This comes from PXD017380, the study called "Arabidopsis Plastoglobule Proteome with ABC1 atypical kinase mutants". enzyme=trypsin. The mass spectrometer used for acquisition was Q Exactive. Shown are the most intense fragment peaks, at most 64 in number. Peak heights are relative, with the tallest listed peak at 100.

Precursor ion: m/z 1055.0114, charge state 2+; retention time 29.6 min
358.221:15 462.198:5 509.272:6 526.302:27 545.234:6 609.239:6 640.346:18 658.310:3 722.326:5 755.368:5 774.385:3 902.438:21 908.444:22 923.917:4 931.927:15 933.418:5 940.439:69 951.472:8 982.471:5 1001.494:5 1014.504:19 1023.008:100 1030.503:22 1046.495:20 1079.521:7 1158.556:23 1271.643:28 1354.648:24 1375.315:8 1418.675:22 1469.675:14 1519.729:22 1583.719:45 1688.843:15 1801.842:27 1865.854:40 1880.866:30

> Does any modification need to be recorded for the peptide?
Yes, it carries oxidation on M7.

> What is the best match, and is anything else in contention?
KTPNSYM(ox)LQQFDNPANPK
Posterior probability: 99%

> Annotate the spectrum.
462.198 internal PNSY
509.272 y5-NH3+
526.302 y5+
609.239 internal PNSYM(ox)
640.346 y6+
755.368 y7+
774.385 b7-CH4SO+
902.438 y8+
908.444 y16-CH4SO++
931.927 y16-NH3++
940.439 y16++
1023.008 precursor-CH4SO++
1030.503 y9+
1046.495 precursor-NH3++
1079.521 b9+
1158.556 y10+
1271.643 y11+
1354.648 b11+
1418.675 y12+
1469.675 b12+
1519.729 b13-CH4SO+
1583.719 b13+
1865.854 b16+